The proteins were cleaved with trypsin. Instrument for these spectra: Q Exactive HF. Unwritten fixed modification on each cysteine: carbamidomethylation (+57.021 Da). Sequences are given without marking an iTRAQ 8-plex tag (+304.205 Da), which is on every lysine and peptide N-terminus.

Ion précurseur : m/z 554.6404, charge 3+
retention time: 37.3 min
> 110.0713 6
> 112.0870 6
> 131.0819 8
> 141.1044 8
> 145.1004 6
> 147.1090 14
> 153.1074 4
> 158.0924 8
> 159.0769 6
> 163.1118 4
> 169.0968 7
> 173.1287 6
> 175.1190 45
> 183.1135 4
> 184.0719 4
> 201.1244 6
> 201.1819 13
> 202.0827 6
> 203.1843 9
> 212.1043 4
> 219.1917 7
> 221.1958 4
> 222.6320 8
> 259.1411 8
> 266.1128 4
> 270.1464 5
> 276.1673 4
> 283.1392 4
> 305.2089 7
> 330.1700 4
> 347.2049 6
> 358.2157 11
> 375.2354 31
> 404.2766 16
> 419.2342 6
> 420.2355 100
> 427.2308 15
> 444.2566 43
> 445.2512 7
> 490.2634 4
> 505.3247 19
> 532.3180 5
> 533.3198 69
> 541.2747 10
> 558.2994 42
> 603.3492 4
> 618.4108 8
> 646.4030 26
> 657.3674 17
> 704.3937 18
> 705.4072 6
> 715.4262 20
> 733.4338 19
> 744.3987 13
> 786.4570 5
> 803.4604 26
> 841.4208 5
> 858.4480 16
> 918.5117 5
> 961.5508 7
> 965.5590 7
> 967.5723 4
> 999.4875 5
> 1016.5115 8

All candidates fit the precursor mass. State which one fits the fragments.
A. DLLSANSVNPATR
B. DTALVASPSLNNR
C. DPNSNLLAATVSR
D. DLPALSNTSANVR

Best fit: A
The b and y ion matches total 15 for A, 4 for B, 2 for C and 3 for D.

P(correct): 0.99
Interpreted peaks: 112.0870 = immonium R-NH3; 131.0819 = internal SA-CO; 158.0924 = y_1-NH3; 159.0769 = internal SA; 169.0968 = internal PA; 173.1287 = internal LS-CO; 175.1190 = y_1; 183.1135 = internal LS-H2O; 184.0719 = internal NS-H2O; 201.1244 = internal LS; 202.0827 = internal NS; 212.1043 = internal NP; 222.6320 = y_4++; 259.1411 = y_2-NH3; 270.1464 = internal PAT; 276.1673 = y_2; 283.1392 = internal NPA; 347.2049 = y_3; 420.2355 = b_1; 427.2308 = y_4-NH3; 444.2566 = y_4; 505.3247 = a_2; 533.3198 = b_2; 541.2747 = y_5-NH3; 558.2994 = y_5; 618.4108 = a_3; 646.4030 = b_3; 657.3674 = y_6; 715.4262 = b_4-H2O; 733.4338 = b_4; 744.3987 = y_7; 786.4570 = b_5-H2O; 841.4208 = y_8-NH3; 858.4480 = y_8; 918.5117 = b_6; 999.4875 = y_10-NH3; 1016.5115 = y_10